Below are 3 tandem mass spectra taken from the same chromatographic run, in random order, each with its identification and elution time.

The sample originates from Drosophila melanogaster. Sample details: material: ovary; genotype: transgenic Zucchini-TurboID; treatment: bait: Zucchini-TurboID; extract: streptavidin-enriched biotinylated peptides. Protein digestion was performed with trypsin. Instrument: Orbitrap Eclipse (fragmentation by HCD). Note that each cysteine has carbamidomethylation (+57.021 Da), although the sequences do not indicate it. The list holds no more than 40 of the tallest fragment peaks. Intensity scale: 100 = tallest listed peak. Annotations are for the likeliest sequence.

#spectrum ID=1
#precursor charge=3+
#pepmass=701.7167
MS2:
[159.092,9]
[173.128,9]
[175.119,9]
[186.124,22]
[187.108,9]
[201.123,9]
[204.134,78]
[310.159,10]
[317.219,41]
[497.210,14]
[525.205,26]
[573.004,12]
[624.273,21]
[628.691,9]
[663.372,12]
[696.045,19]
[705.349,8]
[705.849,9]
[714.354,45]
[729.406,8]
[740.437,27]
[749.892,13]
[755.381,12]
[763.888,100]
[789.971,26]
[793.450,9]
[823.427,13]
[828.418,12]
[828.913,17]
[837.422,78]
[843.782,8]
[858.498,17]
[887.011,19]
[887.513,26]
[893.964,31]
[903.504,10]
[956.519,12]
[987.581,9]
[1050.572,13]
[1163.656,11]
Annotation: 204.134: y2, 317.219: y3, 740.437: y13^2+, 789.971: y14^2+, 858.498: y15^2+, 887.011: y16^2+, 663.372: y18^3+, 525.205: b5, 624.273: b6, 714.354: b13^2+, 763.888: b14^2+, 837.422: b15^2+, 893.964: b16^2+, 186.124: y2-H2O, 187.108: y2-NH3, 987.581: y9-NH3, 705.349: b13-H2O^2+, 755.381: b14-NH3^2+, 828.418: b15-H2O^2+, 828.913: b15-NH3^2+, 497.210: a5, 696.045: prec-NH3^3+, 705.849: b13-H2O^2+ M+1, 887.513: y16^2+ M+1
Rank 1: DSQGHVFATRLTNVFIIGK, 99%
Eluted at 48.7 min

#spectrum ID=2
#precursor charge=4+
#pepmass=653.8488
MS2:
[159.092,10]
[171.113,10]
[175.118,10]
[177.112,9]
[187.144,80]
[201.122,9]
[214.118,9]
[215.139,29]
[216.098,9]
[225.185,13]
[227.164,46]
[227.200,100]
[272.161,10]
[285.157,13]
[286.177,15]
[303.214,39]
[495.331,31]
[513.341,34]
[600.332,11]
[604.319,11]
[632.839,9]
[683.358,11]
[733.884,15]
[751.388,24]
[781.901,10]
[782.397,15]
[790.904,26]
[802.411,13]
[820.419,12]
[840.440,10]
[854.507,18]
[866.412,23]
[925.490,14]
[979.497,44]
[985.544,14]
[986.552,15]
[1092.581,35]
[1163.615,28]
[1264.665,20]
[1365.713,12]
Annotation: 175.118: y1, 303.214: y2, 604.319: y4, 751.388: y5, 866.412: y6, 979.497: y7, 1092.581: y8, 1163.615: y9, 1264.665: y10, 632.839: y10^2+, 1365.713: y11, 683.358: y11^2+, 733.884: y12^2+, 790.904: y13^2+, 840.440: y14^2+, 925.490: y16^2+, 215.139: b2, 286.177: b3, 820.419: b8, 781.901: y13-H2O^2+, 782.397: y13-NH3^2+, 802.411: b8-H2O, 187.144: a2, 171.113: internal AV, 214.118: internal VN, 216.098: internal NT, 272.161: internal TGL, 285.157: internal AVN, 159.092: Imm-W
Rank 1: TIAVNYTGLVNTTTAILDFWDKR, 99%
Eluted at 88.9 min

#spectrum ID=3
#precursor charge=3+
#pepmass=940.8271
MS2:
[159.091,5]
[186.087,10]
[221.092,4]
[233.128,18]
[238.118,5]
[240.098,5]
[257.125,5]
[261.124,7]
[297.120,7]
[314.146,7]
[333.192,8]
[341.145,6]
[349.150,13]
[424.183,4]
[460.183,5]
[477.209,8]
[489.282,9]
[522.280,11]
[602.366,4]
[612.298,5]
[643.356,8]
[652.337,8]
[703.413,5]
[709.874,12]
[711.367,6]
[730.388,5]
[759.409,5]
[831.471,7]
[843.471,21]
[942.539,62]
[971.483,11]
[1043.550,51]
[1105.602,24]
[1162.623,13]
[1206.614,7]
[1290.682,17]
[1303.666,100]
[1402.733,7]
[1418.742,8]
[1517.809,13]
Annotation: 333.192: y2, 489.282: y4, 602.366: y5, 703.413: y6, 831.471: y7, 1043.550: y9, 522.280: y9^2+, 1206.614: y10, 1303.666: y11, 652.337: y11^2+, 1402.733: y12, 643.356: b6, 730.388: b7, 843.471: b8, 942.539: b9, 1105.602: b10, 1162.623: b11, 1290.682: b12, 1418.742: b13, 709.874: b13^2+, 1517.809: b14, 759.409: b14^2+, 186.087: internal GQ, 221.092: internal YG, 233.128: internal PY-CO, 257.125: internal QQ, 261.124: internal PY, 314.146: internal GQQ, 341.145: internal PDQ, 349.150: internal YGQ, 477.209: internal YGQQ, 612.298: internal PDQTIG, 159.091: Imm-W
Rank 1: KGPFNVSIVYGQQVPYPDQTIGVWK, 99%
Eluted at 52.1 min